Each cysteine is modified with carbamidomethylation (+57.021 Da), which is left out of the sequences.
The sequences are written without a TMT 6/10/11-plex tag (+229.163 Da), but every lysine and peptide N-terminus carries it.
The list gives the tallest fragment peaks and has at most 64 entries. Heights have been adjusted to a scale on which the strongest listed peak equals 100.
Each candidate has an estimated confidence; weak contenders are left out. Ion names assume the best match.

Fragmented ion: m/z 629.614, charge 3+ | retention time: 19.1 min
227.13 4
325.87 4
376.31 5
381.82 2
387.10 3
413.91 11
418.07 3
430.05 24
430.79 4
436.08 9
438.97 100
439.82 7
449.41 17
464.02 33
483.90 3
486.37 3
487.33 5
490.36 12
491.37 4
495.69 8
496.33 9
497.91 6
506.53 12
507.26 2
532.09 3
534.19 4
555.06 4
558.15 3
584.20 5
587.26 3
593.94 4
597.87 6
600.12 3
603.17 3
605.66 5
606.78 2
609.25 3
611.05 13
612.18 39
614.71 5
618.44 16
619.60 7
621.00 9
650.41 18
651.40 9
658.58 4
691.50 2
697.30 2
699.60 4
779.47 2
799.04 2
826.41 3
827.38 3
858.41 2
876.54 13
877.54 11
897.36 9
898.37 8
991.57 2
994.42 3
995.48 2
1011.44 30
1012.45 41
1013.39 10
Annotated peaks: 376.31 [y1+ +K], 490.36 [y2+ +N], 650.41 [y3+ +C], 779.47 [y4+ +E], 876.54 [y5+ +P], 438.97 [y5++], 697.30 [b3+ +CCM[Oxidation]], 826.41 [b4+ +E], 413.91 [b4++], 897.36 [b5+ +A], 449.41 [b5++], 1011.44 [b6+ +N], 506.53 [b6++], 994.42 [b6-NH3+], 491.37 [y2+ isotope], 651.40 [y3+ isotope], 995.48 [b6-NH3+ isotope]
ID: CCM[Oxidation]EANPECNK, very strong, 99%
Chemical formula: C68[13C]8H125N19[15N]2O26S4
Calculated mass: 1885.8197 Da
Matched intensity: 42%
Protein: DmX-like protein 2 (DMXL2, Q8TDJ6)
Position in protein: 1029-1039
Observed mass: 1885.820 Da
Stretches of unproven order: C1-M3

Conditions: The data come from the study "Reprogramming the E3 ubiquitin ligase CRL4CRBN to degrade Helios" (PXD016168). Biological source: Homo sapiens. Recorded for this sample: run type: fraction series; strain: Jurkat; material: cells; health: T-cell acute lymphoblastic leukemia cell line; time: 4 hours; tmt channels: vehicle (DMSO) x3, ALV1 1 µM, ALV2 1 µM; fraction: 22. The enzyme used for digestion was trypsin. Run on Orbitrap Fusion Lumos, fragmented with CID. Expect fragment mass errors of up to 0.5 m/z.